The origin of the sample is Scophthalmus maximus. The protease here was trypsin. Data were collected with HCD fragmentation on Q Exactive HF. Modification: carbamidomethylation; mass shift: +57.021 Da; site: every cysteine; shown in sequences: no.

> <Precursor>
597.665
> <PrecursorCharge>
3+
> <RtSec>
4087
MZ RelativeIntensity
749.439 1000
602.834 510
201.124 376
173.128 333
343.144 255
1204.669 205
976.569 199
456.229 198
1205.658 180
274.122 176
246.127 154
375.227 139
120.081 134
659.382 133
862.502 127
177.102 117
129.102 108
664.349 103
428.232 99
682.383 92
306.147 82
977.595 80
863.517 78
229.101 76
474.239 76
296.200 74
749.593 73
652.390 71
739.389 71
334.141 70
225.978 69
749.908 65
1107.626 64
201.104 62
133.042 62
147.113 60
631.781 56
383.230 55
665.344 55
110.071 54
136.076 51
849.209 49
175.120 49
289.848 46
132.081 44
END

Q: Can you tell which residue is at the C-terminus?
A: Arginine, R.

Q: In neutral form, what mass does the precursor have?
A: M = (m/z − 1.00728) × 3 = 1789.973 Da.

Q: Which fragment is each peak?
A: immonium H 110.071, immonium C(cam) 133.042, a2 173.128, y1 175.120, b2 201.124, int. PM 229.101, int. IC-CO 246.127, int. IC 274.122, b3-H2O 296.200, int. PMN 343.144, y7++ 375.227, b4-H2O 456.229, b4 474.239, y11++ 602.834, y6 652.390, y12++ 659.382, y13++ 739.389, y7 749.439, y9 976.569, y10 1107.626, y11 1204.669

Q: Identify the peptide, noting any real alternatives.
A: {"SLICLPMNLPGVHIAR": 0.99}